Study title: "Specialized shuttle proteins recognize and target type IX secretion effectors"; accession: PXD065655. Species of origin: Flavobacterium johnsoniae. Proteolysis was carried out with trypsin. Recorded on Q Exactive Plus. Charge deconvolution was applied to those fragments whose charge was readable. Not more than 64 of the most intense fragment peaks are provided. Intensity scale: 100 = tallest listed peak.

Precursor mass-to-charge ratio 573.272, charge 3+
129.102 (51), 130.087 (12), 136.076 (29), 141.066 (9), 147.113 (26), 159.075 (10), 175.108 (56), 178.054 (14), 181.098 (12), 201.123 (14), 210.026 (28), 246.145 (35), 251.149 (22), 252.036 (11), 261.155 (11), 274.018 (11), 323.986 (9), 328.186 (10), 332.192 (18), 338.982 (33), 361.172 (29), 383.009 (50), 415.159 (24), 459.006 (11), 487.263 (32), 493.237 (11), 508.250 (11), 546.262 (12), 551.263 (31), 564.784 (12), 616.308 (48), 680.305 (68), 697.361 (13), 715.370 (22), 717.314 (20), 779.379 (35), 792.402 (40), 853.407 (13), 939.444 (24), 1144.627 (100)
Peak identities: 551.263 -> y4; 680.305 -> y5; 779.379 -> y6; 251.149 -> b2; 508.250 -> b4; 792.402 -> b7; 939.444 -> b8; 487.263 -> y4-CH4SO; 616.308 -> y5-CH4SO
Possible sequences:
- LHEQLNGM(+15.99)VETQM(+15.99)R (90%)
Theoretical neutral mass: 1716.7923 Da; Source protein: S1/P1 Nuclease (SAMN05444388_110104, A0A1M5SRC4); Protein's organism: Flavobacterium johnsoniae; Observed mass: 1716.794 Da